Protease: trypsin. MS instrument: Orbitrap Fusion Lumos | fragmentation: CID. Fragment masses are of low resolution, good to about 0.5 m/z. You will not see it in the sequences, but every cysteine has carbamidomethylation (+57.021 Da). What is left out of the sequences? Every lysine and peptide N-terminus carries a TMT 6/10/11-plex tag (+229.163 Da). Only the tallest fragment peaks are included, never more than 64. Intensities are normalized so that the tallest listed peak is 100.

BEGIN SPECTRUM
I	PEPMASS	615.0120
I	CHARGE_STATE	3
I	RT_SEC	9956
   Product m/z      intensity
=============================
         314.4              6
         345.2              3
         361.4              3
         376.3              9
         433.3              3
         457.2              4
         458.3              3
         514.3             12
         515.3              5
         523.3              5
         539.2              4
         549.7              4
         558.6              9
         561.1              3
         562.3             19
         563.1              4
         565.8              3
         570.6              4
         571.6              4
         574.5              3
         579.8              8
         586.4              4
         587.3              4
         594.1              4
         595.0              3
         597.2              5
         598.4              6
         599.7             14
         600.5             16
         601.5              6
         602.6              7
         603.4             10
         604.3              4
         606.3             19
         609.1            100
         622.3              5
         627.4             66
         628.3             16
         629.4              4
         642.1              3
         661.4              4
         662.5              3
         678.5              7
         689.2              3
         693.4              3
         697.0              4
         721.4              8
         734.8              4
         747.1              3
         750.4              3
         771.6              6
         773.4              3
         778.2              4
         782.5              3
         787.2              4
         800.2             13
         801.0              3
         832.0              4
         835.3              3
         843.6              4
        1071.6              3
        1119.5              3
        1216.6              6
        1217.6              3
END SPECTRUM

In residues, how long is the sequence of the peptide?
The peptide is 15 residues long.

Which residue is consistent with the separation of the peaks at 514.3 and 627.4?
The two peaks differ by 113.1; this matches leucine or isoleucine (L/I), residue mass 113.1.

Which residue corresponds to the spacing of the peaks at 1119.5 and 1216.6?
The residue matching the gap of 97.1 is proline (P), residue mass 97.1.

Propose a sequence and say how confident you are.
GNILPPNTEGYIGIR, probability 0.99

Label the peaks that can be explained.
627.4 b4+
628.3 b4+ iso1
599.7 y11-H2O++
514.3 b3+
678.5 y6+
1216.6 y11+
515.3 b3+ iso1
1217.6 y11+ iso1
1119.5 y10+
345.2 y3+